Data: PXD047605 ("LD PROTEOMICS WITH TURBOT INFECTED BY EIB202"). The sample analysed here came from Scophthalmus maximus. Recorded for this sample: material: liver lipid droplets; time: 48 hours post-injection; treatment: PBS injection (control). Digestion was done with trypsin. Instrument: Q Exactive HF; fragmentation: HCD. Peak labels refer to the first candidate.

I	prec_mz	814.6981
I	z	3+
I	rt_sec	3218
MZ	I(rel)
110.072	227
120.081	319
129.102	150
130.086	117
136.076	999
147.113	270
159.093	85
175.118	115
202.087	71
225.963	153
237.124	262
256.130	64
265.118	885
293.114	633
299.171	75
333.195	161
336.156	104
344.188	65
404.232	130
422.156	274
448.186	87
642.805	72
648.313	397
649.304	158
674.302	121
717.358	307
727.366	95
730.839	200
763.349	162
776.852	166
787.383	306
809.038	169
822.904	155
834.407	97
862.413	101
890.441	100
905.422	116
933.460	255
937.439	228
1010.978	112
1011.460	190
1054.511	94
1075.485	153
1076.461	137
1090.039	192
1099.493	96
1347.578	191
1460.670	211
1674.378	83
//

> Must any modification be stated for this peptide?
Yes. To be listed: oxidation on M11.

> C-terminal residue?
K (lysine).

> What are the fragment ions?
147.113: y1 +K
333.195: y2 +W
404.232: y3 +A
717.358: y6 +PTD
1099.493: y9 +MNH
1347.578: y11 +TM[+15.9949]
674.302: y11^2+
1460.670: y12 +I
730.839: y12^2+
787.383: y13^2+ +I
822.904: y14^2+ +A
937.439: y16^2+ +DN
1010.978: y17^2+ +F
1075.485: y18^2+ +E
293.114: b2 +YE
422.156: b3 +E
129.102: y1-H2O
130.086: y1-NH3
265.118: a2
299.171: int NAI
448.186: int FDNA
110.072: immonium H
120.081: immonium F
136.076: immonium Y
159.093: immonium W

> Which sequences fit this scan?
YEEFDNAIITM[+15.9949]MNHPTDAWK (highly likely, 85%) / YEEFDNAIITMM[+15.9949]NHPTDAWK (less likely, 15%)